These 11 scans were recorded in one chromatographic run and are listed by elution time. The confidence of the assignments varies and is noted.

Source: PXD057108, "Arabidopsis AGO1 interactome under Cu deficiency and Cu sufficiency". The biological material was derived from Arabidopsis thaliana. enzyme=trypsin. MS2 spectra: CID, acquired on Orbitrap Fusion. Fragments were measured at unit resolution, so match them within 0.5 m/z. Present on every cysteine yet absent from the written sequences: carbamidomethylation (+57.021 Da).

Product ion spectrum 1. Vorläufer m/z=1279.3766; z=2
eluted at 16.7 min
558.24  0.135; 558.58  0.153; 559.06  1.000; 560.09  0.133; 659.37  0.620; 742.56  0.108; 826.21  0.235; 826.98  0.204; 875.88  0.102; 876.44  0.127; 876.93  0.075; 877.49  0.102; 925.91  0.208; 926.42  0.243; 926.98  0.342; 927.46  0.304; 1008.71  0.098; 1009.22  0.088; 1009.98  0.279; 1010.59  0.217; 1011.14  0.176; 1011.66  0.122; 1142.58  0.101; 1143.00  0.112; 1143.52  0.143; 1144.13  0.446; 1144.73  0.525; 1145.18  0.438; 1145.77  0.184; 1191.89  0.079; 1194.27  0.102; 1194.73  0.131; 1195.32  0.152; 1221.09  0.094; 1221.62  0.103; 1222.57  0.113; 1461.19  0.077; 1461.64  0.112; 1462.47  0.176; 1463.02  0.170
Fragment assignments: -
Candidate sequences: not identified

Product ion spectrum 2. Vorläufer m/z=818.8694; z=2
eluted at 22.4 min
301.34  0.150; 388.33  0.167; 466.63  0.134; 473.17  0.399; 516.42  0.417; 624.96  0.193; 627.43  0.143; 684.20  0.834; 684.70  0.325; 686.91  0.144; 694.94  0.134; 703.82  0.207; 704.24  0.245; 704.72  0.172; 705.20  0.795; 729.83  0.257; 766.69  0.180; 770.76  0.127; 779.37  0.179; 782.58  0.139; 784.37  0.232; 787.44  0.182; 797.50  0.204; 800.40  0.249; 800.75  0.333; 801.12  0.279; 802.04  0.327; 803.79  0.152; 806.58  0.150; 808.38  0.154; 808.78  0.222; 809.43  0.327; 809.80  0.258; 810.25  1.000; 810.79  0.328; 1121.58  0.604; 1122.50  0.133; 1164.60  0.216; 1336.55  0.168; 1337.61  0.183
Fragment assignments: [(301.34, "y3 +PGK"), (388.33, "y4 +S"), (516.42, "y6 +GA"), (1164.60, "y12"), (473.17, "b4"), (1121.58, "b10"), (1336.55, "b13 +GAS"), (810.25, "p-H2O²⁺"), (810.79, "p-NH3²⁺"), (1122.50, "b10 M+1")]
Candidate sequences:
1. SRNDNFQSGDGASPGK 90%

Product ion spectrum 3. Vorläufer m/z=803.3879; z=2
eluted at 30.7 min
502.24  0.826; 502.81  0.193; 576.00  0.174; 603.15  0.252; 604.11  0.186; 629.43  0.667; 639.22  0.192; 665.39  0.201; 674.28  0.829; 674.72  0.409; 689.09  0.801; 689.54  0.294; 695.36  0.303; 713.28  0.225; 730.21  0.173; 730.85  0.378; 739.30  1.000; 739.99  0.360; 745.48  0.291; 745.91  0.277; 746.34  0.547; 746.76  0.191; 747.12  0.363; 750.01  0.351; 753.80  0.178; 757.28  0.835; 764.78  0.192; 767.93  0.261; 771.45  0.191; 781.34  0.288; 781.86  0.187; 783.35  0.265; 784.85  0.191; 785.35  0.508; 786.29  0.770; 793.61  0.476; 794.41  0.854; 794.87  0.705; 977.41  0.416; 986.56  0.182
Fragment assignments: [(629.43, "y5"), (502.24, "y9²⁺"), (603.15, "b5"), (674.28, "b6 +A"), (977.41, "b9 +GMD"), (713.28, "b7-H2O"), (794.41, "p-H2O²⁺")]
Candidate sequences:
1. (+42.01)-TDTKDAGMDAVQRR 30%
2. something else 70%

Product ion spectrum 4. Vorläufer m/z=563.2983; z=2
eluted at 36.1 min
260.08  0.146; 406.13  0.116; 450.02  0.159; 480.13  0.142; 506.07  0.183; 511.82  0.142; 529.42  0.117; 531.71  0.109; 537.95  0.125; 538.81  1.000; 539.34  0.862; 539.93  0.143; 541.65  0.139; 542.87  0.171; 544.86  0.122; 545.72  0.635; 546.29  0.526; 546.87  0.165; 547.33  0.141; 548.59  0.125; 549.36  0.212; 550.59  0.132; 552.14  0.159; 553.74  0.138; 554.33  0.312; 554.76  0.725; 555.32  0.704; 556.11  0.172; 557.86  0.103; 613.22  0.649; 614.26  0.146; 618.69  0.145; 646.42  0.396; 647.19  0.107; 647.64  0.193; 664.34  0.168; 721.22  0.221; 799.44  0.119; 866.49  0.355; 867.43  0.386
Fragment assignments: [(549.36, "y4"), (646.42, "y5 +P"), (866.49, "y7 +GY"), (260.08, "b2 +MQ"), (480.13, "b4 +GY"), (554.76, "p-H2O²⁺")]
Candidate sequences:
1. MQGYPVFKR 70%
2. something else 30%

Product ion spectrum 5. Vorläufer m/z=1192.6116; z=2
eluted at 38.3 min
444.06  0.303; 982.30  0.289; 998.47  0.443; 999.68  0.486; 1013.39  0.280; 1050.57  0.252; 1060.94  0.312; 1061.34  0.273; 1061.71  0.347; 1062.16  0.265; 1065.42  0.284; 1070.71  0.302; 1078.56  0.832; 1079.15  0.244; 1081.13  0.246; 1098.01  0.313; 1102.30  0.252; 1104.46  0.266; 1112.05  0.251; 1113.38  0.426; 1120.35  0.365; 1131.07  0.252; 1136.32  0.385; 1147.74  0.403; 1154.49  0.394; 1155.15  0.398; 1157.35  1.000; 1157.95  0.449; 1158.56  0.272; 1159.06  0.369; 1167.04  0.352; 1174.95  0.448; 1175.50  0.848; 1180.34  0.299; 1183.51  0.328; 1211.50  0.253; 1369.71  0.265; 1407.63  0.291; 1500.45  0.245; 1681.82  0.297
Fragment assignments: [(998.47, "y8"), (1113.38, "y9 +D"), (1061.71, "b9"), (1369.71, "b12-NH3"), (1183.51, "p-H2O²⁺")]
Candidate sequences:
1. QQNPVHTQQLPDKCYTLSVK 60%
2. something else 40%

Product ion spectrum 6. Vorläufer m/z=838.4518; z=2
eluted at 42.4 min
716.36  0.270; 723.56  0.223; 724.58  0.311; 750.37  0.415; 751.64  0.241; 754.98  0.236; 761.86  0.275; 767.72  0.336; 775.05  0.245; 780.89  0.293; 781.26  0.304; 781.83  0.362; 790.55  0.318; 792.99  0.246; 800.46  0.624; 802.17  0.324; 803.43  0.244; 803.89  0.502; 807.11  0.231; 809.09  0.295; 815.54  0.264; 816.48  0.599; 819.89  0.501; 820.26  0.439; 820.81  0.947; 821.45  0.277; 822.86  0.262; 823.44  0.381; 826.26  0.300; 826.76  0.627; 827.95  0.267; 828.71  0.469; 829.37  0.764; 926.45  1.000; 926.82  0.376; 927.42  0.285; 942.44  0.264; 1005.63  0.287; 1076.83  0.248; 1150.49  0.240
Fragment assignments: [(926.45, "y9"), (716.36, "y13²⁺"), (750.37, "b6"), (1005.63, "b9 +PGT")]
Candidate sequences:
1. LMFTTRPGTASPIQR 80%
2. something else 20%

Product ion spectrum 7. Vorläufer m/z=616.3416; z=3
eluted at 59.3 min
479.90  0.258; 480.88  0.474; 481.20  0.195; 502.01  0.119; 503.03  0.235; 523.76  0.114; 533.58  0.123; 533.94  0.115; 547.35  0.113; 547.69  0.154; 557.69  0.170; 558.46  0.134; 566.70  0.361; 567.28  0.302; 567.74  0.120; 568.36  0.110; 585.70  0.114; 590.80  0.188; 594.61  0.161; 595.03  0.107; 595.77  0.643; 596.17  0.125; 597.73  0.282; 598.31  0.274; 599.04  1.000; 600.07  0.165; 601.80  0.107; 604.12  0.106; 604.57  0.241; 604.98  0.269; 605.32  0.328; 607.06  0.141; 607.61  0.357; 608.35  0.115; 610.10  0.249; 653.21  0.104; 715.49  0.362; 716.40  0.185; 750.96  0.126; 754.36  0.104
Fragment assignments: [(653.21, "y5"), (754.36, "y6 +T"), (566.70, "y10²⁺"), (715.49, "b7"), (547.35, "b11²⁺"), (716.40, "b7 M+1")]
Candidate sequences:
1. KIFVGGLPPALTSDEFR 90%

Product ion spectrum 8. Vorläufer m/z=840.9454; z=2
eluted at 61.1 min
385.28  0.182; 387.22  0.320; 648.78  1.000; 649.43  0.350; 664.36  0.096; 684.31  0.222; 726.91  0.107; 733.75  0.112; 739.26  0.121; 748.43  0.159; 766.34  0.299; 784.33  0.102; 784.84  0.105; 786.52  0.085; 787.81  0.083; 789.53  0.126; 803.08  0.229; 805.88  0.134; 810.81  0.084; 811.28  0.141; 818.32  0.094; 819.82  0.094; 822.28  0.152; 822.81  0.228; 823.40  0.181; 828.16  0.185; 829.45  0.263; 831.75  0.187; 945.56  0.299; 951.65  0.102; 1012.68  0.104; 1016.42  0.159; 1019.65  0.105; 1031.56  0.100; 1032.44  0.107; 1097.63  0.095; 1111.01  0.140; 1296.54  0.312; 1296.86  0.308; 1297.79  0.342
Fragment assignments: -
Candidate sequences: not identified

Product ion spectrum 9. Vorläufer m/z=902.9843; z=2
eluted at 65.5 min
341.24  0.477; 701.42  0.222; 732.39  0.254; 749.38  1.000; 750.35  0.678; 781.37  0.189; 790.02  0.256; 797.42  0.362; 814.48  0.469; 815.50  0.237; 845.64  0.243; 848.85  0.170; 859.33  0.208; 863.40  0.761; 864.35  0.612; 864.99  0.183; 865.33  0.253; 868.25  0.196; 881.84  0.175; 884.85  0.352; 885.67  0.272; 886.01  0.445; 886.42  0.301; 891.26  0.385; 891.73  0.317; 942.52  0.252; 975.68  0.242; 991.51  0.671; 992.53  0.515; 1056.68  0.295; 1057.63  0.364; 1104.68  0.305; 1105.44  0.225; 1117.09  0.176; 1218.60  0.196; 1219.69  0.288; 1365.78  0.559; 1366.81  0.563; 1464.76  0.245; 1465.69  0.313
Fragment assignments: [(749.38, "y6"), (863.40, "y7 +N"), (991.51, "y8 +Q"), (1104.68, "y9 +L"), (1218.60, "y10 +N"), (1365.78, "y11 +F"), (1464.76, "y12 +V"), (341.24, "b3 +NLI"), (701.42, "b6 +VFN"), (814.48, "b7 +L"), (942.52, "b8 +Q"), (1056.68, "b9 +N"), (732.39, "y6-NH3"), (815.50, "b7 M+1"), (992.53, "y8 M+1"), (1366.81, "y11 M+1")]
Candidate sequences:
1. NLIVFNLQNPQTEFK 99%

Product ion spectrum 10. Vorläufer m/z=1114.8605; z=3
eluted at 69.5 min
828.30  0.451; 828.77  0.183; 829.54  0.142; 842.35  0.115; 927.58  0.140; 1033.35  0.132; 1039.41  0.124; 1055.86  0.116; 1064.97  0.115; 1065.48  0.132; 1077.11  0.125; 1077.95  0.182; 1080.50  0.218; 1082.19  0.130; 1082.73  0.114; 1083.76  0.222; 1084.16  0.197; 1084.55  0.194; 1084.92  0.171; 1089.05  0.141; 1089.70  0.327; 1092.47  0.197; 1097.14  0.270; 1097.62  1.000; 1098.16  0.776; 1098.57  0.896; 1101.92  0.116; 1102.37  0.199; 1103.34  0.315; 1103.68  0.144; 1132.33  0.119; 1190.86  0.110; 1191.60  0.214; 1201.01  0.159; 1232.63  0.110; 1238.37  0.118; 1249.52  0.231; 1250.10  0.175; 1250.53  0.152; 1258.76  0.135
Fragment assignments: -
Candidate sequences: unassigned

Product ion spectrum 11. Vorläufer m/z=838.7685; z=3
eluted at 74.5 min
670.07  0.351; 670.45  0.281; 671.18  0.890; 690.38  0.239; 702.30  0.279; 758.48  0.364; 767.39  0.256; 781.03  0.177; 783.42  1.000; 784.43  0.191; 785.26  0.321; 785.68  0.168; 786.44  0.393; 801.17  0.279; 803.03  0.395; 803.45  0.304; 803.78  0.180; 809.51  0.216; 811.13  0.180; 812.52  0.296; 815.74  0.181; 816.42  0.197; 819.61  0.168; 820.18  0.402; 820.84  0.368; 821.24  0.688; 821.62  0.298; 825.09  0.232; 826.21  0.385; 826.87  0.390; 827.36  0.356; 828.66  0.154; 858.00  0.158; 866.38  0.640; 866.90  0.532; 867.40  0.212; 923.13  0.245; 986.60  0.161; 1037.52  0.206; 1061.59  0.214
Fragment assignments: [(671.18, "y6"), (785.26, "y7 +N"), (670.45, "y13²⁺"), (809.51, "y15²⁺ +DY"), (866.38, "y17²⁺ +GG"), (923.13, "y18²⁺ +I"), (783.42, "b7"), (784.43, "b7 M+1")]
Candidate sequences:
1. (+42.01)-ASQLDLIGGDYIAGISINPPTNSR 90%